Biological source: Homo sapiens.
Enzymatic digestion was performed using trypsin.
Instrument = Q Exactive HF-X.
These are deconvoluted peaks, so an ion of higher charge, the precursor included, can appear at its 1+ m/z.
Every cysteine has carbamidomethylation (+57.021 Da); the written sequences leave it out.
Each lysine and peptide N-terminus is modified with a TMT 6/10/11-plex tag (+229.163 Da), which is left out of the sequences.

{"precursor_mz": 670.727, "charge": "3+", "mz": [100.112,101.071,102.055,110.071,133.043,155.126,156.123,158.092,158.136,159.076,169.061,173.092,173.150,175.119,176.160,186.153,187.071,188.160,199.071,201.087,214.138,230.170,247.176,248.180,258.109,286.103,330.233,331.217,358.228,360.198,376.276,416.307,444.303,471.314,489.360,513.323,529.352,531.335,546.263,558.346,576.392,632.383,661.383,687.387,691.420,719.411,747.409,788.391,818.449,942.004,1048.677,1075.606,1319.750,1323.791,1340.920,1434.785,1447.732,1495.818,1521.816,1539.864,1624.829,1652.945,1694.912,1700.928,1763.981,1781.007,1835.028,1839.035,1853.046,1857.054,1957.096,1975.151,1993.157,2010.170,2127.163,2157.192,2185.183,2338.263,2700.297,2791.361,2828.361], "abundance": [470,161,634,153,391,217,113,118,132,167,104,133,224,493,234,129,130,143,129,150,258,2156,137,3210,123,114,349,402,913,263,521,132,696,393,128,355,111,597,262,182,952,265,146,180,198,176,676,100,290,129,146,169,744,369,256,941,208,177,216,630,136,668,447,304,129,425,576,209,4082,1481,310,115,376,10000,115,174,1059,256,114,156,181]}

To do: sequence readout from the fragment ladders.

The precursor ion at m/z 670.727 carries charge 3+, so its neutral mass is 2009.159 Da.

From the C-terminus, the y series, with water plus one proton (19.018) as its origin:
y1 376.276: +357.258 = K(+229.16)
y2 489.360: +113.084 = L/I
y3 576.392: +87.032 = S
y4 691.420: +115.028 = D
y5 1048.677: +357.257 = K(+229.16)
y(n) 1323.791: +275.114 = a gap that fits F + Q (order open)
y(n) 1539.864: +216.073 = a gap that fits D + T, or E + S (order open)
y(n) 1652.945: +113.081 = L/I
Difference between MH+ and the last y ion: 357.22 = Q with the terminal +229.16

Reading from the N-terminal end, the b series starts at a proton (1.007):
b1 358.228: +357.221 = Q with the terminal +229.16
b2 471.314: +113.086 = L/I
b3 558.346: +87.032 = S
b4 687.387: +129.041 = E
b(n) 1319.750: +632.363 = a gap that this step does not resolve
b(n) 1434.785: +115.035 = D
b(n) 1521.816: +87.031 = S
Step from the final b ion to the whole peptide (MH+ - H2O): 470.34 = a gap that fits K(+229.16) + L/I (order open)

Partial sequence: QLSE(275.114 Da)KDSLK. Each L may be isoleucine.

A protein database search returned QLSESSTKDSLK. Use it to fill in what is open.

275.114 Da is SST, whose residues add up to 275.112.
Calculated mass 2009.161 Da; observed 2009.159 Da.

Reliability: firm
Marked peaks:
y1 376.28
y2 489.36
y3 576.39
y4 691.42
y5 1048.68
y8 1323.79
y10 1539.86
y11 1652.95
b1 358.23
b2 471.31
b3 558.35
b4 687.39
b8 1319.75
b9 1434.79
b10 1521.82
a1 330.23
p 2010.17
Imm-Q 101.07
Imm-E 102.06
intact tag 230.17